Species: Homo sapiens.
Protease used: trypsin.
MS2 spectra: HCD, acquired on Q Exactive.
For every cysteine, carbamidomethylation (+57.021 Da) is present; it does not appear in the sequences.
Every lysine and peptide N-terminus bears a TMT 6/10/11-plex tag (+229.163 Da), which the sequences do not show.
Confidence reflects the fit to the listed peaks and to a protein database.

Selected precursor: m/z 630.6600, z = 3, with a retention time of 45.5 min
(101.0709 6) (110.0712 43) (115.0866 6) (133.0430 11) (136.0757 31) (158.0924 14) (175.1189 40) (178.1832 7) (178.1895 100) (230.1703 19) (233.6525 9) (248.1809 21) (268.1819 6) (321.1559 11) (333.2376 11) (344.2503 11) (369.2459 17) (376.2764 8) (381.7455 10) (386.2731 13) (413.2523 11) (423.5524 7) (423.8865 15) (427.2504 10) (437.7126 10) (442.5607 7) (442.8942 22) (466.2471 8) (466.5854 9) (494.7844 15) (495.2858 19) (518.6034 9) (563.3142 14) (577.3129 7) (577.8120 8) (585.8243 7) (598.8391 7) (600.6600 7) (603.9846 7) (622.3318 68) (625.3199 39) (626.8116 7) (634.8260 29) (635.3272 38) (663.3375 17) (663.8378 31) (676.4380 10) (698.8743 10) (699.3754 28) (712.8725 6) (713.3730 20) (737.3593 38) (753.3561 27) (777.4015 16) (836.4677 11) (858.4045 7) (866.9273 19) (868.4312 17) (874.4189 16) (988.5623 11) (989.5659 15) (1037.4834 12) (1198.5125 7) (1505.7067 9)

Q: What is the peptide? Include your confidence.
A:
  RPPLCYHN[Deamidated]GVQYR, 99%

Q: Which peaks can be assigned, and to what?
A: 622.33 y_5, 110.07 Imm-H, 175.12 y_1, 635.33 b_8^2 M+1, 737.36 y_6, 136.08 Imm-Y, 634.83 b_8^2, 230.17 intact tag, 663.34 b_9^2, 874.42 y_7, 158.09 y_1-NH3, 386.27 b_1, 1037.48 y_8, 836.47 b_5-NH3, 133.04 Imm-C(cam), 321.16 y_2-NH3, 427.25 b_5^2, 437.71 y_7^2, 676.44 b_4-NH3, 233.65 b_2-NH3^2, 577.81 b_7^2 M+1, 466.25 y_3, 577.31 b_7^2, 101.07 Imm-Q, 712.87 b_10^2

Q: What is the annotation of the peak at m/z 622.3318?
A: At m/z 622.3318: y_5, corresponding to the last 5 residues (GVQYR), charge 1+.

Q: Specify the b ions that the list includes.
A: b1, b5, b7, b8, b9 and b10.

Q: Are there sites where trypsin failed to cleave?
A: No missed sites.